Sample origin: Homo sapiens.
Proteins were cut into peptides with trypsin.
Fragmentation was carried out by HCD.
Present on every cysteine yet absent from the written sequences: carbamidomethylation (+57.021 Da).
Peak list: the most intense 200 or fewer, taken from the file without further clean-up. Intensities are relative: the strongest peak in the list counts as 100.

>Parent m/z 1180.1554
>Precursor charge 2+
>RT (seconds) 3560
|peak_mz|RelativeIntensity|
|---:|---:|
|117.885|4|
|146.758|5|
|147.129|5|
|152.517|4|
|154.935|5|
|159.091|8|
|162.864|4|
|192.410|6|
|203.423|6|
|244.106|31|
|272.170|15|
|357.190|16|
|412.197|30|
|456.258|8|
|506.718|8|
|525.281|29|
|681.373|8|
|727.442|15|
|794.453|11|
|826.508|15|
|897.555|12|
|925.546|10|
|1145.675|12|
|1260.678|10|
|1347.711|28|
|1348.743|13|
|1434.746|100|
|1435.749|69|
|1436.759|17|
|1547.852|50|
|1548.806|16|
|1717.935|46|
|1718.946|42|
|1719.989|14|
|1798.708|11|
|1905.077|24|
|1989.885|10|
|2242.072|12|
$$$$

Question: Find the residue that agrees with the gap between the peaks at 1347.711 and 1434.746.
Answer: Difference 87.035, in line with serine (S) (residue mass 87.032).

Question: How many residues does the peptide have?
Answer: It contains 22 residues.

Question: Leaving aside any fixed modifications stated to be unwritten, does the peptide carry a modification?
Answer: No modification to report.

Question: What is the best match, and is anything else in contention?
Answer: WGIVSVGLISSDFTAVLQTLPR (confident)

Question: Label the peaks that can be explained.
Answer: 1434.75 is y13 | 1435.75 is y13 M+1 | 1547.85 is y14 | 1717.94 is y16 | 1718.95 is y16 M+1 | 244.11 is b2 | 525.28 is b5-H2O | 1347.71 is y12 | 1436.76 is y13 M+2 | 357.19 is b3 | 272.17 is y2 | 826.51 is y7 | 727.44 is y6 | 1145.68 is y10 | 897.56 is y8 | 794.45 is b8-H2O | 1260.68 is y11 | 925.55 is b9 | 681.37 is b7-H2O | 159.09 is imm W | 456.26 is b4

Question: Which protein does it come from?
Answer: Trans-1,2-dihydrobenzene-1,2-diol dehydrogenase (DHDH, Q9UQ10), residues 5 to 26.